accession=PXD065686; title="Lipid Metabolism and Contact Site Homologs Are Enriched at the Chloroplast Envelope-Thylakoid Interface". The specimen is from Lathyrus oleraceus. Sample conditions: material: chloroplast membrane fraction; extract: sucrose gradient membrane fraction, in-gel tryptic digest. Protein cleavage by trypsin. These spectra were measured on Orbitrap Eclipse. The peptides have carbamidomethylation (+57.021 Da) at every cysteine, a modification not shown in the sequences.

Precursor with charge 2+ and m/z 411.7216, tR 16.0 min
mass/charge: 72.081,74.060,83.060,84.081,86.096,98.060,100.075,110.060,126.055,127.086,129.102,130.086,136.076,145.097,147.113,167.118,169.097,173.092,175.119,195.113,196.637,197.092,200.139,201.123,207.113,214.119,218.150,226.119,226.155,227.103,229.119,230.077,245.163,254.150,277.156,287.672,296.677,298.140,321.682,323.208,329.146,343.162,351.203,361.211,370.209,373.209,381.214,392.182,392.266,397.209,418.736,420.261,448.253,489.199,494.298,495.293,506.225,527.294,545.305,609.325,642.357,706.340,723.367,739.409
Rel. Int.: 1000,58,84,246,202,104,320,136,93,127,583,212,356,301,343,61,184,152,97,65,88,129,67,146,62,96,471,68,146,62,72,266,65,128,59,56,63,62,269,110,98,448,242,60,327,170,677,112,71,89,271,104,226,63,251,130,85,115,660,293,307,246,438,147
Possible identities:
1. VNDIYAK (confidence 0.99)
Modified residues: none; Mass error: +0.4 ppm; Cleavages seen: 6 of 6; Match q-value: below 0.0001; Precursor neutral mass: 821.429 Da; Residues the ladder does not order: none
Peak identities:
72.081,imm(V)
381.214,y3
129.102,y1-H2O
218.150,y2
343.162,int. NDI
723.367,y6
136.076,imm(Y)
147.113,y1
609.325,y5
494.298,y4
84.081,imm(K-NH3)
706.340,y6-NH3
130.086,y1-NH3
86.096,imm(L/I)
201.123,y2-NH3
197.092,b2-NH3
392.182,int. DIY
329.146,b3
214.119,b2
506.225,int. NDIY
200.139,y2-H2O